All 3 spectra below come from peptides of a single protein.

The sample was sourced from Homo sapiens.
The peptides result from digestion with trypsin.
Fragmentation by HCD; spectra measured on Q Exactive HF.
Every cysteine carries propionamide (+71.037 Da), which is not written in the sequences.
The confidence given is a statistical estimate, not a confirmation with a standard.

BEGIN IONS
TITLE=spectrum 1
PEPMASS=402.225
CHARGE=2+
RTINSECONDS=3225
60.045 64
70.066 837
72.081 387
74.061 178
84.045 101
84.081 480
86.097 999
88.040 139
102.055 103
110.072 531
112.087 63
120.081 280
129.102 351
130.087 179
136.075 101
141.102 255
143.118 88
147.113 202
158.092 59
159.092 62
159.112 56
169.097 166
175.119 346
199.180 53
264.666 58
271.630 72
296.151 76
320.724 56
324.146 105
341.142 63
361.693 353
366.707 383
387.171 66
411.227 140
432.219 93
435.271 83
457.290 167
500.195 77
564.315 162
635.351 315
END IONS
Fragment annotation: 175.119 [y1 +R]; 435.271 [y3 +FI]; 564.315 [y4 +E]; 635.351 [y5 +A]; 366.707 [y6^2 +P]; 169.097 [b2 +AP]; 158.092 [y1-NH3]; 141.102 [a2]; 70.066 [imm P]; 84.045 [imm E-H2O]; 86.097 [imm L/I]; 102.055 [imm E]; 112.087 [imm R-NH3]; 120.081 [imm F]
Best hit: APAEFIR
Est. probability: 99%

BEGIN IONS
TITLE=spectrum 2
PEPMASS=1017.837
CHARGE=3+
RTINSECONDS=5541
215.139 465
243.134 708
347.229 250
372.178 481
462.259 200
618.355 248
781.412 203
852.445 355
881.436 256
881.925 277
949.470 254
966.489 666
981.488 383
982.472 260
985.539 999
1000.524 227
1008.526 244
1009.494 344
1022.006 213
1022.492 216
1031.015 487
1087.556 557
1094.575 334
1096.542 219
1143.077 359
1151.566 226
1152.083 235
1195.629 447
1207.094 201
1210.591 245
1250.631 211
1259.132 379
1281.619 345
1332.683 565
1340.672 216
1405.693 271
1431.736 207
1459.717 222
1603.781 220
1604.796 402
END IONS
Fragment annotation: 347.229 [y3 +SLK]; 462.259 [y4 +D]; 618.355 [y6 +GV]; 781.412 [y7 +Y]; 852.445 [y8 +A]; 981.488 [y9 +E]; 1094.575 [y10 +L]; 1195.629 [y11 +T]; 1332.683 [y12 +H]; 1431.736 [y13 +V]; 881.436 [y16^2 +TND]; 966.489 [y18^2 +GL]; 1031.015 [y19^2 +E]; 1087.556 [y20^2 +L]; 1151.566 [y21^2 +Q]; 1259.132 [y23^2 +SQ]; 1340.672 [y24^2 +Y]; 243.134 [b2 +IE]; 372.178 [b3 +E]; 1022.006 [y19-H2O^2]; 1022.492 [y19-NH3^2]; 1143.077 [y21-NH3^2]; 1207.094 [y22-NH3^2]; 1250.631 [y23-NH3^2]; 215.139 [a2]
Best hit: IEEYSQQLEGLTNDVHTLEAYGVDSLK
Est. probability: 99%

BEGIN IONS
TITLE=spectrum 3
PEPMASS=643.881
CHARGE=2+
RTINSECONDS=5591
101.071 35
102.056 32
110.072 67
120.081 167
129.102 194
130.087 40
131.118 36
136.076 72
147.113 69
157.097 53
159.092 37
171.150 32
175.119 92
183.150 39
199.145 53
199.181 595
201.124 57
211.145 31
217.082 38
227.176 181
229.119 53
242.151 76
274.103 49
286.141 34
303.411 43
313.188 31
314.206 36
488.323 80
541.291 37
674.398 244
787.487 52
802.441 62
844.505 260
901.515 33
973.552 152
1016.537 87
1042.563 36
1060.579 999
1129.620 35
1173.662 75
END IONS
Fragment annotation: 175.119 [y1 +R]; 488.323 [y4 +SLI]; 674.398 [y5 +W]; 787.487 [y6 +I]; 844.505 [y7 +G]; 973.552 [y8 +E]; 1060.579 [y9 +S]; 1173.662 [y10 +I]; 227.176 [b2 +II]; 314.206 [b3 +S]; 1042.563 [y9-H2O]; 199.181 [a2]; 201.124 [internal IS]; 217.082 [internal SE]; 274.103 [internal SEG]; 102.056 [imm E]; 159.092 [imm W]
Best hit: IISEGIWSLIR
Est. probability: 99%

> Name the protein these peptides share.
Sacsin (SACS, Q9NZJ4).